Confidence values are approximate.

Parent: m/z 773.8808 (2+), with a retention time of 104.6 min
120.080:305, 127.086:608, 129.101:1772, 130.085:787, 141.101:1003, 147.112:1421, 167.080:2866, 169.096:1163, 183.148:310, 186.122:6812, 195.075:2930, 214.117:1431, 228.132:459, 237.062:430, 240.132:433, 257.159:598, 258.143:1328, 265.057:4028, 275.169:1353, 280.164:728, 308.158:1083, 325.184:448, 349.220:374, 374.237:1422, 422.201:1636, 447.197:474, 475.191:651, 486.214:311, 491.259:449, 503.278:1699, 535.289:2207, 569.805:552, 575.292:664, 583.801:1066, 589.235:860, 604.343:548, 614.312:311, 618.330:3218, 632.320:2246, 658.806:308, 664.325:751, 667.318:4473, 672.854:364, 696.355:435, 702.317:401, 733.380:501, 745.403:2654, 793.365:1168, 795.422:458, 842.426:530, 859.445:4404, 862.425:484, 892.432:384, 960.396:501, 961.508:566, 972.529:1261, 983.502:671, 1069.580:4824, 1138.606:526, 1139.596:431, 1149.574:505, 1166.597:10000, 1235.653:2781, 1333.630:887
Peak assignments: y1 at 147.112 | y2 at 275.169 | y3 at 374.237 | y4 at 503.278 | y5 at 632.320 | y6 at 745.403 | y7 at 859.445 | y8 at 972.529 | y9 at 1069.580 | y9^2 at 535.289 | y11 at 1333.630 | y11^2 at 667.318 | b2 at 214.117 | y1-H2O at 129.101 | y1-NH3 at 130.085 | y2-H2O at 257.159 | y2-NH3 at 258.143 | y5-H2O at 614.312 | y7-NH3 at 842.426 | y10-H3PO4 at 1138.606 | y10-H3PO4^2 at 569.805 | y11-H3PO4 at 1235.653 | y11-H3PO4^2 at 618.330 | y11-NH3^2 at 658.806 | a2 at 186.122 | int LN at 228.132 | int PS[Phospho]-CO at 237.062 | int PS[Phospho] at 265.057 | int PLN at 325.184 | int PS[Phospho]PL at 475.191 | int NLEE at 486.214 | int PS[Phospho]PLN at 589.235 | int PLNLEE at 696.355 | int PS[Phospho]PLNL at 702.317
Proposed peptide: NVPS[Phospho]PLNLEEVQK 99%
Share of listed intensity explained: 63% | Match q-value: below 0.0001 | Precursor neutral mass: 1545.747 Da | Order not shown by the fragments: N1-V2, P3-S4

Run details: Species in the dataset: Macaca mulatta and Rattus norvegicus. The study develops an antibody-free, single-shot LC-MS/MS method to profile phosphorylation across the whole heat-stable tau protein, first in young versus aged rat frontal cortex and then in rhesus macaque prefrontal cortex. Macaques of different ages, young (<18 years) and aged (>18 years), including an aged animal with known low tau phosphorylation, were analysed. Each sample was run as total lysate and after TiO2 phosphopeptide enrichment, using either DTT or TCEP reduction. The sample: material: dorsolateral prefrontal cortex; time: 25.3 years of age; age group: aged; extract: heat-stable fraction, TiO2 phosphopeptide enrichment. Cleavage enzyme: trypsin. Recorded on Q Exactive.